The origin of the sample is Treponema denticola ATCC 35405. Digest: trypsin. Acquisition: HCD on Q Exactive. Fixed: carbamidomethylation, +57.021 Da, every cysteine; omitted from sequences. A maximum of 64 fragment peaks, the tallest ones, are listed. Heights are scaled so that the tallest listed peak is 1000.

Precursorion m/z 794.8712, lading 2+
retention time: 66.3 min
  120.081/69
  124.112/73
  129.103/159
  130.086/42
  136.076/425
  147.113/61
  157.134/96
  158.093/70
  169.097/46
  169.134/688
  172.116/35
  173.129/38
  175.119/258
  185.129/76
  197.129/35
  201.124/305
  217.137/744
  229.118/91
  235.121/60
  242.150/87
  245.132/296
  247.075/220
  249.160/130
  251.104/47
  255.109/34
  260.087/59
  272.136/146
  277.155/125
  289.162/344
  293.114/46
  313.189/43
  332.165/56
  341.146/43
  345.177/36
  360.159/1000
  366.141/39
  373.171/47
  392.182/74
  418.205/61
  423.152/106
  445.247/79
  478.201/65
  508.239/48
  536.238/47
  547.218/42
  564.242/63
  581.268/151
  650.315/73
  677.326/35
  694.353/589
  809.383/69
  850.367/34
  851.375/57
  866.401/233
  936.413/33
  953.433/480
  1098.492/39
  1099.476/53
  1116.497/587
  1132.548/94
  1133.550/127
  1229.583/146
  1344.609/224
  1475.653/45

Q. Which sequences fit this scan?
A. IMDIYSGDIYENR
Posterior probability: 99%

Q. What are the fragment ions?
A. {"b3": 360.159, "a2": 217.137, "y5": 694.353, "y9": 1116.497, "y8": 953.433, "Y immonium": 136.076, "y2": 289.162, "internal-DI-CO": 201.124, "b2": 245.132, "y1": 175.119, "y7": 866.401, "y11": 1344.609, "internal-MD": 247.075, "y4": 581.268, "y10": 1229.583, "y2-NH3": 272.136, "internal-IY-CO": 249.160, "internal-IY": 277.155, "internal-YSGD": 423.152, "internal-DI": 229.118, "internal-DIY": 392.182, "y1-NH3": 158.093, "y6": 809.383, "y4-NH3": 564.242, "y3": 418.205, "internal-SGD": 260.087, "a3": 332.165, "y9-NH3": 1099.476, "internal-YS": 251.104, "internal-SGDI": 373.171, "internal-YE": 293.114, "y12": 1475.653, "y9-H2O": 1098.492, "y5-NH3": 677.326, "y8-NH3": 936.413}

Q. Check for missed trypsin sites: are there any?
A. No site was missed.

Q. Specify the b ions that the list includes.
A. b2 and b3.